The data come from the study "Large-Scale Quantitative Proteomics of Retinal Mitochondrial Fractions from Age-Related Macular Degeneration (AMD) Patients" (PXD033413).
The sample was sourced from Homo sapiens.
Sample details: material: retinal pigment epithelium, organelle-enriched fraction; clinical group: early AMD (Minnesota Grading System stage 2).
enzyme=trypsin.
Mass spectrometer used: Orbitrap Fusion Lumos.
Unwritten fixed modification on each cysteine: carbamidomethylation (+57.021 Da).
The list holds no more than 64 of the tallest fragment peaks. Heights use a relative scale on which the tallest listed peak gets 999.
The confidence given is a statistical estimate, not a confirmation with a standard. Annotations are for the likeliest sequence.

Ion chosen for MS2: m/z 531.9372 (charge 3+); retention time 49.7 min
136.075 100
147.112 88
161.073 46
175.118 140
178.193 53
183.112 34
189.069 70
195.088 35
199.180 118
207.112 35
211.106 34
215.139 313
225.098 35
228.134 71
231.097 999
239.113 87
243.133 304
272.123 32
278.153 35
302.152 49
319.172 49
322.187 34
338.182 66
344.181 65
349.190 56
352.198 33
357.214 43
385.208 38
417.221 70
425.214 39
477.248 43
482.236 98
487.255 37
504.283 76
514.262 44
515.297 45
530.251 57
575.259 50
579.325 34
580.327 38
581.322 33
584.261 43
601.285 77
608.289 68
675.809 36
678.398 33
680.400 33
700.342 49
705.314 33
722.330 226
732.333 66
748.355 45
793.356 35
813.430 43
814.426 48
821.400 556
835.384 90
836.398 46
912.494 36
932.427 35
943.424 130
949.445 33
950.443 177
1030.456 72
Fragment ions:
175.118,y1 +R
319.172,y3 +GS
482.236,y4 +Y
732.333,y6 +SY
943.424,y8 +PN
1030.456,y9 +S
584.261,y10(2+) +H
575.259,y10-H2O(2+)
675.809,y12-NH3(2+)
199.180,a2
136.075,immonium Y
Proposed peptides:
1. LLSLHSPNSYYGSR 99%
Modifications: none; Elemental formula: C71H108N20O22; Mass error: -3.1 ppm; Cleavages seen: 7 of 13; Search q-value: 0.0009; Protein match: Neurobeachin-like protein 1 (NBEAL1, Q6ZS30); Protein positions: 1979-1992; Measured neutral mass: 1592.790 Da